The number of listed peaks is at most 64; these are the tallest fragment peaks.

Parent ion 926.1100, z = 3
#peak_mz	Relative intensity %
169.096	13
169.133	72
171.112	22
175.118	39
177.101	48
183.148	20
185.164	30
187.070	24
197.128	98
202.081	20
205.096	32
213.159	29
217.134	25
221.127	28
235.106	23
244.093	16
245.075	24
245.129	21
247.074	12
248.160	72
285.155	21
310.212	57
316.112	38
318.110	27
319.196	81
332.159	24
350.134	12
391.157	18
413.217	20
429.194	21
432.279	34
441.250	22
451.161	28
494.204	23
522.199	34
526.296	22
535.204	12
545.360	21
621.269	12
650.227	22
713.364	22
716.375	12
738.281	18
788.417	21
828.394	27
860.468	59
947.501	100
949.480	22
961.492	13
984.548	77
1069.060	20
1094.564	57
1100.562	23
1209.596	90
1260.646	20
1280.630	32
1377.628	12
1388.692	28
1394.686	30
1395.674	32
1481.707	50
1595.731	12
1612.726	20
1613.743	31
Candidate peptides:
#1 GFMDAVSFPVLMSNADFSGEELLATK | almost certain, 99%
Modified residues: none; Molecular formula: C124H190N28O40S2; Bond coverage: 16 of 25; From protein: Ser/Thr protein phosphatase/nucleotidase, putative (SPO2904, Q5LPE4); Taxon: Ruegeria pomeroyi; Neutral mass: 2775.308 Da; Residues the ladder does not order: G1-F2, M3-D4, S7-L11, G19-E21, T25-K26
Explained peaks: y_2 +TK 248.160 | y_3 +A 319.196 | y_4 +L 432.279 | y_5 +L 545.360 | y_8 +GEE 860.468 | y_9 +S 947.501 | y_10 +F 1094.564 | y_11 +D 1209.596 | y_12 +A 1280.630 | y_13 +N 1394.686 | y_14 +S 1481.707 | y_15 +M 1612.726 | b_2 +GF 205.096 | b_4 +MD 451.161 | b_5 +A 522.199 | b_6 +V 621.269 | y_15-NH3 1595.731 | a_2 177.101 | a_5 494.204 | int. PV-CO 169.133 | int. AV 171.112 | int. VL-CO 185.164 | int. DA 187.070 | int. PV 197.128 | int. SN 202.081 | int. VL 213.159 | int. FP-CO 217.134 | int. SF 235.106 | int. FP 245.129 | int. MD 247.074 | int. PVL 310.212 | int. GEE 316.112 | int. MDA 318.110 | int. SFP 332.159 | int. DFS 350.134 | int. GEEL 429.194 | int. PVLM 441.250 | y_15 M+1 1613.743

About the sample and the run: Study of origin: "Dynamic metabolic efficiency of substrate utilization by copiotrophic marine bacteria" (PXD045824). The study covers Alteromonas macleodii and Ruegeria pomeroyi DSS-3. Experimental condition: strain: DSS-3; material: cells; medium: glucose + acetate. Proteolysis: trypsin. Acquired on Orbitrap Fusion.